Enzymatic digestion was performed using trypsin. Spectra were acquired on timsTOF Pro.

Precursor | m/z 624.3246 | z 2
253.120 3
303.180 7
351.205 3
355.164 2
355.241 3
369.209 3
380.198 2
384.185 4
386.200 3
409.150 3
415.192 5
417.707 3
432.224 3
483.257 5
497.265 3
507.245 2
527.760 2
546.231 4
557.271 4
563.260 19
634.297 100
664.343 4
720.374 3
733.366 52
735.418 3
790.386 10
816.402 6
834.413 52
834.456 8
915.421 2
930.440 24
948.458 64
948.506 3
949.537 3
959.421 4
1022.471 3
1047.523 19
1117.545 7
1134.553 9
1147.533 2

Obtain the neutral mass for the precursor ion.
By the relation M = (m/z − 1.00728) × 2, M is 1246.635 Da.

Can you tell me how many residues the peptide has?
11 residues in total.

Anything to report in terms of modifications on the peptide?
No, there is none to report.

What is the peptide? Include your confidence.
LSVNTVAMEQR (0.99)

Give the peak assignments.
y(5) 634.297, y(8) 948.458, y(7) 834.413, y(6) 733.366, y(8)-H2O 930.440, y(9) 1047.523, y(4) 563.260, y(10) 1134.553, y(2) 303.180, y(7)-H2O 816.402, y(3)-NH3 415.192, y(4)-NH3 546.231, int. NTVA 386.200, y(3) 432.224, b(5)-H2O 497.265, y(7)^2 417.707

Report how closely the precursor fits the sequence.
That is an error of +0.5 ppm, since the calculated m/z is 624.3243.